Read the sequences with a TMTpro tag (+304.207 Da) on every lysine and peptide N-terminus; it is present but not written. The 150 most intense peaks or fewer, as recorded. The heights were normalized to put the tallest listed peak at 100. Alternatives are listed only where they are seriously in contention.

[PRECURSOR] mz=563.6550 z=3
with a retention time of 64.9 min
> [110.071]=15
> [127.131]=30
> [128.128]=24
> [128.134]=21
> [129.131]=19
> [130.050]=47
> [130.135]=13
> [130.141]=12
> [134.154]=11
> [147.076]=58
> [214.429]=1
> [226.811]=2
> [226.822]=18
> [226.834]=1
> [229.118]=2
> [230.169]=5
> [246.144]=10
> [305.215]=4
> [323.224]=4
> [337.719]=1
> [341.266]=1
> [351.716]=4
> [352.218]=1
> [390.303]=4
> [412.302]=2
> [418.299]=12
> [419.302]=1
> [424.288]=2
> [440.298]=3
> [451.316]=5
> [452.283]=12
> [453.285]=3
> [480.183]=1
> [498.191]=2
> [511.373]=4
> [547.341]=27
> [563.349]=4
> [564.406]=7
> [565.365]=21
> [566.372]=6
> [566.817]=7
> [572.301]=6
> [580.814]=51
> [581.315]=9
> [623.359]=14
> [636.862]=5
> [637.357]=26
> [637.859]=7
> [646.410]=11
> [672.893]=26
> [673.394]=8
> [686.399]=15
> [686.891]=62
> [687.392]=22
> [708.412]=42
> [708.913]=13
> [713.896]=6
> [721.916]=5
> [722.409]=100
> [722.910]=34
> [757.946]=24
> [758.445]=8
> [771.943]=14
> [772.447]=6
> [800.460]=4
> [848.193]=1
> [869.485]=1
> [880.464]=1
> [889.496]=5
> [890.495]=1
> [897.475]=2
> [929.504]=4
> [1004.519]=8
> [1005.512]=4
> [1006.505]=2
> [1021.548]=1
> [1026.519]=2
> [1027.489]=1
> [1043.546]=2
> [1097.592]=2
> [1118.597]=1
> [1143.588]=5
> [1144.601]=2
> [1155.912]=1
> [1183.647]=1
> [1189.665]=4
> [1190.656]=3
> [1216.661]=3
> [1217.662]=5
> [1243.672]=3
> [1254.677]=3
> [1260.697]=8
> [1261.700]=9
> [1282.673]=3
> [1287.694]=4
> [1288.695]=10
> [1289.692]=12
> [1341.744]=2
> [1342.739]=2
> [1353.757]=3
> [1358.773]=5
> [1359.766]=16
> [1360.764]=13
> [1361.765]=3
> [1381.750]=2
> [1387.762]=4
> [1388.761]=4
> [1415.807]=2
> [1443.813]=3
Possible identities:
* LEVNEDRIVAVQ, probability 99%
PTMs: only the fixed ones; Elemental formula: C67[13C]7H126N18[15N]2O24; Calculated monoisotopic mass: 1687.9429 Da; Precursor error: +0.1 ppm; Matched intensity: 57%; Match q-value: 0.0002; Neutral mass: 1687.943 Da; Order not shown by the fragments: none
Annotated peaks: 127.13 tag reporter; 128.13 tag reporter; 128.13 tag reporter; 129.13 tag reporter; 130.14 tag reporter; 130.14 tag reporter; 134.15 tag reporter; 147.08 y1; 229.12 y2-NH3; 246.14 y2; 305.22 cleaved tag; 390.30 a1; 418.30 b1; 419.30 b1 M+1; 440.30 internal-RIVA; 547.34 b2; 572.30 b7-NH3++; 580.81 b7++; 581.32 b7++ M+1; 637.36 b8++; 637.86 b8++ M+1; 646.41 b3; 686.89 b9++; 687.39 b9++ M+1; 713.90 b10-NH3++; 722.41 b10++; 722.91 b10++ M+1; 771.94 b11++; 772.45 b11++ M+1; 800.46 y7; 889.50 b5; 890.50 b5 M+1; 929.50 y8; 1004.52 b6; 1026.52 y9-NH3; 1043.55 y9; 1143.59 b7-NH3; 1144.60 b7-NH3 M+1; 1415.81 a10; 1443.81 b10

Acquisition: Protein cleavage by trypsin. Run on Orbitrap Fusion Lumos.